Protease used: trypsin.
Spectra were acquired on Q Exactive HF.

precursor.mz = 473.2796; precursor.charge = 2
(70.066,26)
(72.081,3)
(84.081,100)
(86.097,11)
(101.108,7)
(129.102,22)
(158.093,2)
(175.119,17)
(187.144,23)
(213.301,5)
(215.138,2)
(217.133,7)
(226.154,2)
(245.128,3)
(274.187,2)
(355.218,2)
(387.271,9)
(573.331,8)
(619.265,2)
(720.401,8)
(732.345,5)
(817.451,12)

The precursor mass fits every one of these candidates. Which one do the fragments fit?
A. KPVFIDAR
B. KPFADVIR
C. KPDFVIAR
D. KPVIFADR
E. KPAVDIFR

Candidate B. In terms of matched b and y ions, the counts are 4 for A, 6 for B, 4 for C, 4 for D and 4 for E.

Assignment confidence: 99%
Annotated peaks: 70.066 imm. P; 72.081 imm. V; 84.081 imm. K-NH3; 86.097 imm. L/I; 101.108 a1; 158.093 y1-NH3; 175.119 y1; 226.154 b2; 387.271 y3; 573.331 y5; 720.401 y6; 817.451 y7